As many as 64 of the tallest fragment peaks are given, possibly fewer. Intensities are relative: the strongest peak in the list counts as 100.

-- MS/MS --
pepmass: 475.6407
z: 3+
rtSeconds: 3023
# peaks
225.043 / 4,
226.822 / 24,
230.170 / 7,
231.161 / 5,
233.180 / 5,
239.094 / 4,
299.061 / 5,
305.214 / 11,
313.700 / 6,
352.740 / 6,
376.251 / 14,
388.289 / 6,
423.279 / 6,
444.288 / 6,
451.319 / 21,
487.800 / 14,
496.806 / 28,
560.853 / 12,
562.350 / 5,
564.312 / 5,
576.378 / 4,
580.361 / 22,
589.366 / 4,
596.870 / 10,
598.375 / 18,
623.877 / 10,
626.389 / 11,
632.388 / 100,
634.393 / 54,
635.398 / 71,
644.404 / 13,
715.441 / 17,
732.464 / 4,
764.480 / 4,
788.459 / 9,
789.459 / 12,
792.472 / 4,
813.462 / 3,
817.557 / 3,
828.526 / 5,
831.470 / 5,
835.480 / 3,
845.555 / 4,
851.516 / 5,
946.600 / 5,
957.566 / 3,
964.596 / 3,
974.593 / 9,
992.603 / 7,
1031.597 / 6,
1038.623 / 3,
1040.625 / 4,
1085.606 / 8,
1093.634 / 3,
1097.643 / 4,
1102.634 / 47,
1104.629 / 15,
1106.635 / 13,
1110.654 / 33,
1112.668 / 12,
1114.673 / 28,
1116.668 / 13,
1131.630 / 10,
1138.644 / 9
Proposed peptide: [TMTpro]-RLSALEK[TMTpro]
Assignment confidence: 65%
Other possibilities: [TMTpro]-RISALEK[TMTpro], probability 35%
The I/L forms fit the peaks equally well.
Measured neutral mass: 1423.900 Da
Ion assignments, assuming the first:
231.161 b1^2
305.214 cleaved tag
423.279 b5^2
451.319 y1
487.800 b6^2
562.350 y2-H2O
580.361 y2
644.404 b3-NH3
715.441 b4-NH3
732.464 b4
764.480 y4
817.557 a5
828.526 b5-NH3
845.555 b5
851.516 y5
946.600 a6
957.566 b6-NH3
964.596 y6
974.593 b6

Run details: The biological material was derived from Bdellovibrio bacteriovorus HD100. Experimental condition: strain: HD100 and K-12 MG1655; material: cell pellet; genotype: wild type; medium: Ca/HEPES buffer. The sample was digested using trypsin. Note that the instrument was Orbitrap Fusion Lumos.